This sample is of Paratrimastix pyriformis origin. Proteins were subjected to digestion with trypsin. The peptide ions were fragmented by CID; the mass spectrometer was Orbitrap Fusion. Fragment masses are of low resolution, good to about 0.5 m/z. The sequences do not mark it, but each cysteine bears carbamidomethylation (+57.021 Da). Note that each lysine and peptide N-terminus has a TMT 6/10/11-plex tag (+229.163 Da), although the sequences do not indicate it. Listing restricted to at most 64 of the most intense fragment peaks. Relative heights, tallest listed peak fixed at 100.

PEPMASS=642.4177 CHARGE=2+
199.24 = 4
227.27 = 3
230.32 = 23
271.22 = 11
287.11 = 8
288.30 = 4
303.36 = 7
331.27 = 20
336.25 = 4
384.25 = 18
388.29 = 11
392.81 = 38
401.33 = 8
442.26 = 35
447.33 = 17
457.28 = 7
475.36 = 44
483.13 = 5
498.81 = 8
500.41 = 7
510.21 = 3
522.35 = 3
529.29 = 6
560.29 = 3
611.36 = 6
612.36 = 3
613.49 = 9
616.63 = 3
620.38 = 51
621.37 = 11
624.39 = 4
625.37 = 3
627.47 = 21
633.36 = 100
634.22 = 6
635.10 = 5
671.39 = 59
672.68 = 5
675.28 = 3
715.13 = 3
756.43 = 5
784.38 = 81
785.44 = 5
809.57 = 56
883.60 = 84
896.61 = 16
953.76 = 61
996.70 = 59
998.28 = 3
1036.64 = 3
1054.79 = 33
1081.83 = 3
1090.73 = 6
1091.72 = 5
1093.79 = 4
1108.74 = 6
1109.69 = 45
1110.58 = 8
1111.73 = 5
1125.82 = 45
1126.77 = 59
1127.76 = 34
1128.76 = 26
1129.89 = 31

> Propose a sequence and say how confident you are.
* TGSPVLVLLR [almost certain, 99%]

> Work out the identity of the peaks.
271.22 [y2-NH3+]; 288.30 [y2+]; 303.36 [a1+]; 331.27 [b1+]; 384.25 [y3-NH3+]; 388.29 [b2+]; 401.33 [y3+]; 447.33 [a3+]; 457.28 [b3-H2O+]; 475.36 [b3+]; 500.41 [y4+]; 613.49 [y5+]; 633.36 [precursor-H2O++]; 671.39 [b5+]; 784.38 [b6+]; 785.44 [b6+ isotope]; 809.57 [y7+]; 883.60 [b7+]; 896.61 [y8+]; 953.76 [y9+]; 996.70 [b8+]; 1081.83 [a9+]; 1109.69 [b9+]; 1110.58 [b9+ isotope]

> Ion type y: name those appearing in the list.
y2, y3, y4, y5, y7, y8 and y9.

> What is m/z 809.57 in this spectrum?
The signal at m/z 809.57 is annotated y7+: the last 7 residues (PVLVLLR), charge 1+.

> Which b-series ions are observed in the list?
b1, b2, b3, b5, b6, b7, b8 and b9.

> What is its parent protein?
AP-2 complex subunit alpha-1 (PAPYR_3269, A0ABQ8USV9), residues 969 to 978.